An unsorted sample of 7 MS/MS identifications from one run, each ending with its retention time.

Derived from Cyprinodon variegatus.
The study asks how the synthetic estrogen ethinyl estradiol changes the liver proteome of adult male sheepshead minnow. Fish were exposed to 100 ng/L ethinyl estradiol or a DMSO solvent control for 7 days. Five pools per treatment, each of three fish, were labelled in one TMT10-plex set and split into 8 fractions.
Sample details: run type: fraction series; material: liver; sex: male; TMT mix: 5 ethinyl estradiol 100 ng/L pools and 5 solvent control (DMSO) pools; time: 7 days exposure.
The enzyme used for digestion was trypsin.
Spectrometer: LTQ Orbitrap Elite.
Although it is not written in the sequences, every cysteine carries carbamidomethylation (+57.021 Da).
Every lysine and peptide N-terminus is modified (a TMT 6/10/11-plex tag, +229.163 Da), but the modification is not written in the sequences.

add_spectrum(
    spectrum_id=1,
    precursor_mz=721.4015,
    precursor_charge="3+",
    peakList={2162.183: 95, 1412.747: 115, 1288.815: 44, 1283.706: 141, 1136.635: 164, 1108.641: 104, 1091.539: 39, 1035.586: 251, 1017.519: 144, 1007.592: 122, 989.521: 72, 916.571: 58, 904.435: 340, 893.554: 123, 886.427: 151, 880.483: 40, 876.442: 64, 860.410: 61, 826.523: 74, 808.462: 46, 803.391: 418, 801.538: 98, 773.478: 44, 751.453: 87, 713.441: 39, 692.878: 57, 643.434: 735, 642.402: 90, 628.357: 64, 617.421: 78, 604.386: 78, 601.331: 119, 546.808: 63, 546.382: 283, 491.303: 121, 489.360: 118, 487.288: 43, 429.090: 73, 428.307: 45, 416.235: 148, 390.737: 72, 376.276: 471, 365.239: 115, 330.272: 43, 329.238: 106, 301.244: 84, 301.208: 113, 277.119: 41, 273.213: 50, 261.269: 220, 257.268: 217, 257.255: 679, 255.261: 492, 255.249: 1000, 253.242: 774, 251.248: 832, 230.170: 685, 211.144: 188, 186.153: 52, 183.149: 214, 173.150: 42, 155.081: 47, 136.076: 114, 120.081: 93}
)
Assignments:
136.076 → immonium Y
230.170 → cleaved tag
273.213 → a1
301.208 → b1
376.276 → y1
487.288 → b2
489.360 → y2
546.382 → y3
601.331 → b3
643.434 → y4
803.391 → b5
876.442 → a6
886.427 → b6-H2O
904.435 → b6
989.521 → a7
1017.519 → b7
2162.183 → precursor
First choice: AWNSDTLPIYEPGLK (0.99)
Eluted at 148.7 min

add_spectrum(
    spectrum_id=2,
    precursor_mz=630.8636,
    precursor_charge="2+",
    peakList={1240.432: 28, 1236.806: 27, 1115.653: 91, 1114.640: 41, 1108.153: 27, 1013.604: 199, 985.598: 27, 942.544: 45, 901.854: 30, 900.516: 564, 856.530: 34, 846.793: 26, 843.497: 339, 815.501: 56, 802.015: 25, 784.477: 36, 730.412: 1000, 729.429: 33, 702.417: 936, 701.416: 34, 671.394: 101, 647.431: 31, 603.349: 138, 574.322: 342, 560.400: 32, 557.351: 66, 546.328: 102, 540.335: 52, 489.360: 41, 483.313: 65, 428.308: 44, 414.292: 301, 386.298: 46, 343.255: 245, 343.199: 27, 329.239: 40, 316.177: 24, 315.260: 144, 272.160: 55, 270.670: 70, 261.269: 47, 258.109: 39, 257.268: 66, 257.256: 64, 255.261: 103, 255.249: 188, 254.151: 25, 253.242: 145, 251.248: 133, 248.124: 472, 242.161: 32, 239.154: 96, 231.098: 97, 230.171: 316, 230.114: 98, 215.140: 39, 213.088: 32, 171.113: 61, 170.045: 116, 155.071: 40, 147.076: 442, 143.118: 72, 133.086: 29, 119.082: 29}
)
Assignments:
143.118 → internal IG-CO
147.076 → y1
171.113 → internal IG
215.140 → internal IT
230.114 → y2-H2O
230.171 → cleaved tag
231.098 → y2-NH3
248.124 → y2
254.151 → internal GIT-H2O
272.160 → internal GIT
315.260 → a1
343.199 → y3-H2O
343.255 → b1
386.298 → a2
414.292 → b2
546.328 → a3
574.322 → b3
702.417 → a5
730.412 → b5
815.501 → a6
843.497 → b6
900.516 → b7
1013.604 → b8
1114.640 → b9
First choice: LACGVIGITQ (0.99)
Eluted at 140.8 min

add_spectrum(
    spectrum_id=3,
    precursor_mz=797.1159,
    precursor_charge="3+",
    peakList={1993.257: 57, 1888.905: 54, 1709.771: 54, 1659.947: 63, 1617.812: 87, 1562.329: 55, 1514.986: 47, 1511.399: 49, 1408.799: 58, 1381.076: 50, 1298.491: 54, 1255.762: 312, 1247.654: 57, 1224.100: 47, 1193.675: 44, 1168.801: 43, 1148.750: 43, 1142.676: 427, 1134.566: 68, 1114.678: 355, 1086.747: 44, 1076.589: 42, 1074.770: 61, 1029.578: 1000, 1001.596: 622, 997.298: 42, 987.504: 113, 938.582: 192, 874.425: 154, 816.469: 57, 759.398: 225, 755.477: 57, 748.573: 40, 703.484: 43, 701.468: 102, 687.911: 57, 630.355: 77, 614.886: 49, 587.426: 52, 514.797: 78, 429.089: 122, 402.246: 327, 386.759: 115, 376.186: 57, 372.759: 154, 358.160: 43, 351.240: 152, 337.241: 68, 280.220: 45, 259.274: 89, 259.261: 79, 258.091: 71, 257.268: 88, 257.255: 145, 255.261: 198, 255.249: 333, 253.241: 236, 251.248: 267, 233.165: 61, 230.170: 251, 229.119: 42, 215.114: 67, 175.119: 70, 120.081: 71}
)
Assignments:
120.081 → immonium F
175.119 → y1
215.114 → y2-NH3
229.119 → internal ID
230.170 → cleaved tag
258.091 → internal PC
351.240 → b2++
358.160 → internal IDE
376.186 → internal FID
386.759 → b3++
402.246 → y4
587.426 → b1
630.355 → y6
701.468 → b2
755.477 → b3-NH3
759.398 → y7
874.425 → y8
987.504 → y9
1001.596 → a5
1029.578 → b5
1114.678 → a6
1134.566 → y10
1142.676 → b6
1247.654 → y11
1255.762 → b7
1617.812 → y14
First choice: KNAPCILFIDEIDAVGR (0.99)
Eluted at 152.4 min

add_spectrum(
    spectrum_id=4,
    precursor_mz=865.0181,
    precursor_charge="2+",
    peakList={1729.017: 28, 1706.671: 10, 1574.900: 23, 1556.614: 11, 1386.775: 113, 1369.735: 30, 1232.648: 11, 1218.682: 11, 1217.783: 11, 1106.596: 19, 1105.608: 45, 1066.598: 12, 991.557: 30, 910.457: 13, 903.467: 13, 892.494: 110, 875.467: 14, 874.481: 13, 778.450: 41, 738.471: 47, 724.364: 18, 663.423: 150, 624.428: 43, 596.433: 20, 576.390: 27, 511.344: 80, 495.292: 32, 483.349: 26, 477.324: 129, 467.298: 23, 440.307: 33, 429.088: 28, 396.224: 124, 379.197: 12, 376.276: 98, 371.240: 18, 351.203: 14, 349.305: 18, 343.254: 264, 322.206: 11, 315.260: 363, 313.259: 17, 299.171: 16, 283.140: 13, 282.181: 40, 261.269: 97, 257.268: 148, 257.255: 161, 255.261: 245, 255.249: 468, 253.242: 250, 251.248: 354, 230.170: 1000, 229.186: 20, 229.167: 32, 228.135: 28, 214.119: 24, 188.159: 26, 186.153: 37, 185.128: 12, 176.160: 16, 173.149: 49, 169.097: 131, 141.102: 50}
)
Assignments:
230.170 → cleaved tag
282.181 → internal PAI
299.171 → internal AIN
315.260 → a1
343.254 → b1
376.276 → y1
396.224 → internal PAIN
440.307 → b2
477.324 → y2
483.349 → a3
495.292 → internal PAINV
511.344 → b3
576.390 → y3
596.433 → a4
624.428 → b4
663.423 → y4
738.471 → b5
778.450 → y5
874.481 → y6-H2O
875.467 → y6-NH3
892.494 → y6
991.557 → y7
1105.608 → y8
1218.682 → y9
1386.775 → y11
1729.017 → precursor
First choice: IPAINVNDSVTK (0.99)
Eluted at 117.8 min

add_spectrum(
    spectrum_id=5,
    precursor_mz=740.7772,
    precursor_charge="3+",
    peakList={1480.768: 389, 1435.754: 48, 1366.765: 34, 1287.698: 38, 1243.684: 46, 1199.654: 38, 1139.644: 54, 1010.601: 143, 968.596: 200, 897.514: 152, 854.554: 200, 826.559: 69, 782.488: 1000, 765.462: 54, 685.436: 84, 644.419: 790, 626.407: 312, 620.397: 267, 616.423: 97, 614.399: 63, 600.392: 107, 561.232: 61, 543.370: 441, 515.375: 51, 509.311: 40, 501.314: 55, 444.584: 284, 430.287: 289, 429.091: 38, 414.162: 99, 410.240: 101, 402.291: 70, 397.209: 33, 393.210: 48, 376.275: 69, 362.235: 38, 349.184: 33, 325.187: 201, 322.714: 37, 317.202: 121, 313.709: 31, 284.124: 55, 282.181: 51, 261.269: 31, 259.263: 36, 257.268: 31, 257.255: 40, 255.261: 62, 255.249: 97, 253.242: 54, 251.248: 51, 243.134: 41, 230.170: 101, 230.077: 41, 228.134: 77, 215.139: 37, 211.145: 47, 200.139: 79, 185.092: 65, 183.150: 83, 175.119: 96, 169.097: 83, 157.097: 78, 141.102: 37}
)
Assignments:
141.102 → internal PA-CO
169.097 → internal PA
175.119 → y1
183.150 → internal PL-CO
200.139 → internal LN-CO
211.145 → internal PL
215.139 → internal LT
228.134 → internal LN
230.170 → cleaved tag
243.134 → internal LE
282.181 → internal PAI
284.124 → internal DPA
317.202 → b1
325.187 → internal PLN
397.209 → internal IDPA
402.291 → a2
410.240 → internal PAIQ
430.287 → b2
501.314 → y4
509.311 → internal PAIQV
515.375 → a3
543.370 → b3
614.399 → y5
616.423 → a4
626.407 → b4-H2O
644.419 → b4
685.436 → y6
765.462 → y7-NH3
782.488 → y7
826.559 → a6
854.554 → b6
897.514 → y8
968.596 → b7
1010.601 → y9
1139.644 → y10
1366.765 → y12
First choice: SLLTPLNLEIDPAIQVVR (0.99)
Eluted at 181.9 min

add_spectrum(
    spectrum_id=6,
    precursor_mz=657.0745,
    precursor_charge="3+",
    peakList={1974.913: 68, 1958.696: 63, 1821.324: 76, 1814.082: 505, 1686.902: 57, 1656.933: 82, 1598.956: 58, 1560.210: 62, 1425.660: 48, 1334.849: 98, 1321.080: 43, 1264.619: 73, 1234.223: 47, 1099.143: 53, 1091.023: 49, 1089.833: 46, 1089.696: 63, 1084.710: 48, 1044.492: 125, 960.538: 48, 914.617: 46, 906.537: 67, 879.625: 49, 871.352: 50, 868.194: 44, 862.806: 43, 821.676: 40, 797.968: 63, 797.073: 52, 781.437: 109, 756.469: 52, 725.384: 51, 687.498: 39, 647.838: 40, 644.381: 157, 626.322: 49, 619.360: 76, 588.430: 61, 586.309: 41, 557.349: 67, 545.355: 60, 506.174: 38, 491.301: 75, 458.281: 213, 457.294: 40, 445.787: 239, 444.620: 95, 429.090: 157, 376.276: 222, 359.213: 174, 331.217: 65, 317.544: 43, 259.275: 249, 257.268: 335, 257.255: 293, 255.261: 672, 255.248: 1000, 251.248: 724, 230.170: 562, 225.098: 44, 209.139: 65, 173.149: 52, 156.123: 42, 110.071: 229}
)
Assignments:
110.071 → immonium H
230.170 → cleaved tag
331.217 → a1
359.213 → b1
376.276 → y1
458.281 → b2
491.301 → y2
545.355 → y5++
557.349 → b3
619.360 → y3
644.381 → b4
756.469 → y9++
781.437 → b5
1089.696 → y5
First choice: EVVSHVIKQDK (0.99)
Eluted at 72.9 min

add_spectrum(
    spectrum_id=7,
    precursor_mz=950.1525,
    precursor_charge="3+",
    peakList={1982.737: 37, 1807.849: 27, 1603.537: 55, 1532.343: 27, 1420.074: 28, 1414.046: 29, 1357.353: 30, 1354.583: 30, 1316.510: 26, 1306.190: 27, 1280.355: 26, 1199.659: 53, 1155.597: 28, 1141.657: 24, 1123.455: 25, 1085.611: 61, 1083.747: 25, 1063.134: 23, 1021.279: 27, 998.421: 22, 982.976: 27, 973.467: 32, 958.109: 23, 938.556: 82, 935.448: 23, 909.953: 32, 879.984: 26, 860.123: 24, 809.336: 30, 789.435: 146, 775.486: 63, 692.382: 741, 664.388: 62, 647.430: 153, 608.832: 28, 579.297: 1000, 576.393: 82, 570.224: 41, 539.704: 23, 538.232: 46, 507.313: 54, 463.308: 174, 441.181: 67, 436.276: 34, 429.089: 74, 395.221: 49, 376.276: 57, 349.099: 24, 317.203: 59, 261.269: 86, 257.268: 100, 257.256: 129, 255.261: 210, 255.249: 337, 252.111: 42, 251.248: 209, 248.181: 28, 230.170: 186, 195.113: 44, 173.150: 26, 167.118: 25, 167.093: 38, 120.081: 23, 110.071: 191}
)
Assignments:
110.071 → immonium H
120.081 → immonium F
167.118 → internal PP-CO
195.113 → internal PP
230.170 → cleaved tag
252.111 → internal HN
317.203 → b1
376.276 → y1
436.276 → a2
441.181 → internal PPMD
463.308 → y2
538.232 → internal PPPMD
570.224 → internal PPMDE
576.393 → y3
579.297 → b3
647.430 → y4
664.388 → a4
692.382 → b4
775.486 → y5
789.435 → b5
938.556 → y6
973.467 → y15-NH3++
1085.611 → y7
1199.659 → y8
First choice: SFDIPPPPMDEGHNFYQAISK (0.99)
Eluted at 145.4 min